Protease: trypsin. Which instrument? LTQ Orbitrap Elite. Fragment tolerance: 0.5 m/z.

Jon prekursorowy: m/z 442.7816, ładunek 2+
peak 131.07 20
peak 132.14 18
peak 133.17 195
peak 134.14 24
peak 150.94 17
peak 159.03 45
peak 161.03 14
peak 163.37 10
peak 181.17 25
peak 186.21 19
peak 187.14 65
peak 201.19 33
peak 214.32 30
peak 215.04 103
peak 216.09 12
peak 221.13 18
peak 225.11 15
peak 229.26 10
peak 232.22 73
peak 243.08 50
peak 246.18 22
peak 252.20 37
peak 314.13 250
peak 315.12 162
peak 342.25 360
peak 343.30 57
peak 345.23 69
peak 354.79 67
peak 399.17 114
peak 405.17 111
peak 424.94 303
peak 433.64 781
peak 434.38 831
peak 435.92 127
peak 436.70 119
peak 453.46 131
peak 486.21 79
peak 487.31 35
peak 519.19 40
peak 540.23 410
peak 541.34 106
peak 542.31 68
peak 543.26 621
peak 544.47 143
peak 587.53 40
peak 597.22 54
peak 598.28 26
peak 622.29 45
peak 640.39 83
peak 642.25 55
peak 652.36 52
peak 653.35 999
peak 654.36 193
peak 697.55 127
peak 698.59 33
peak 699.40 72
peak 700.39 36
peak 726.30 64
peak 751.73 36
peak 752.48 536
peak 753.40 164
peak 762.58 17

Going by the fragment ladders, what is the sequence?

The precursor m/z of 442.7816 at charge 2+ translates to a neutral mass of 883.549 Da.

y ions read from the C-terminal end; the starting point is water plus a proton (19.018):
y? 181.17: +162.15 = a gap, left open
y? 453.46: +272.29 = a gap, left open
y? 540.23: +86.77 = S
y? 653.35: +113.12 = L/I
y? 752.48: +99.13 = V
Subtract the last y ion from the whole peptide (MH+): 132.08 = a gap, left open

b ladder from the N-terminus, baseline proton = 1.007:
b2 232.22: +231.21 = possibly C + K/Q
b3 345.23: +113.01 = L/I

Result: [132.08 Da]VLS[272.29 Da][162.15 Da], incomplete where a mass is shown. Each L may be isoleucine.

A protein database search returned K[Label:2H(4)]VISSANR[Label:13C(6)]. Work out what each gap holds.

K[Label:2H(4)] weighs 132.120, for the gap of 132.08.
SAN weighs 272.112, for the gap of 272.29.
R[Label:13C(6)] weighs 162.121, for the gap of 162.15.
Peptide mass: 883.548 Da (calculated).

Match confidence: confident, 99%
Peak assignments: [(181.17, "y1"), (214.32, "b2-H2O"), (232.22, "b2"), (345.23, "b3"), (433.64, "precursor-H2O(2+)"), (453.46, "y4"), (540.23, "y5"), (541.34, "y5+i"), (653.35, "y6"), (654.36, "y6+i"), (752.48, "y7"), (753.40, "y7+i")]